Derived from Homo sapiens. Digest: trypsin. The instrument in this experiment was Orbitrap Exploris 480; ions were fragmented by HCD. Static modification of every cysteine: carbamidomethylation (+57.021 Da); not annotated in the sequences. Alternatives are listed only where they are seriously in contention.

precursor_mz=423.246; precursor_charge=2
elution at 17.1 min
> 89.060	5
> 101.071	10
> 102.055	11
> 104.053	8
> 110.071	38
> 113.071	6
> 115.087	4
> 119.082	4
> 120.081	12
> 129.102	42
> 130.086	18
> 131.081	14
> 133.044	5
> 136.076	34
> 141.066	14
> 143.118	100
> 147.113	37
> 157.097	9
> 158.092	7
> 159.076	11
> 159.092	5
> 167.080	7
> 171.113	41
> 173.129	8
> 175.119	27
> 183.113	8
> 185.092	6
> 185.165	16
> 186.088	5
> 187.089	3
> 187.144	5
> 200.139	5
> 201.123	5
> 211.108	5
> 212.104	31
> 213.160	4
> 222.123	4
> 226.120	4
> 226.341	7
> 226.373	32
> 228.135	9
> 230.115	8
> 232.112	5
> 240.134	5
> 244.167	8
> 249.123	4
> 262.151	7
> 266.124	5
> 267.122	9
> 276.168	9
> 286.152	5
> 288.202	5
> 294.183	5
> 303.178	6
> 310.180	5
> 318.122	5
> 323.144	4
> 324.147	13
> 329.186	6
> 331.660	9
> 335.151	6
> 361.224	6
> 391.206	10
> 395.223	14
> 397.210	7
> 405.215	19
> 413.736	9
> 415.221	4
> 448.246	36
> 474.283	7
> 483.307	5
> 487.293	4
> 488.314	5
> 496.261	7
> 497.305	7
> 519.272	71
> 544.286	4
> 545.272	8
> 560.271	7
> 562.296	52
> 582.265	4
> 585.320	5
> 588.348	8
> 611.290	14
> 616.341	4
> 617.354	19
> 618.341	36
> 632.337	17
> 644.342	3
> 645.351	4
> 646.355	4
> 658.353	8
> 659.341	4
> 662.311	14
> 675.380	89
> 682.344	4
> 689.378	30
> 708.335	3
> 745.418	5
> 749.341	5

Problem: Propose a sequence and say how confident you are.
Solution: AVLNSVSR, 0.99

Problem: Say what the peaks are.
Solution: {"143.12": "a2", "158.09": "y1-NH3", "171.11": "b2", "175.12": "y1", "262.15": "y2", "329.19": "y6-H2O²⁺", "361.22": "y3", "544.29": "y5-H2O", "545.27": "y5-NH3", "562.30": "y5", "658.35": "y6-NH3", "675.38": "y6"}
Looks chimeric with: GTAVAICR, 2+, precursor 424.23. Ions: b2 159.08, b3 230.12, y2 335.15, y4 519.27, y5 618.34, y6 689.38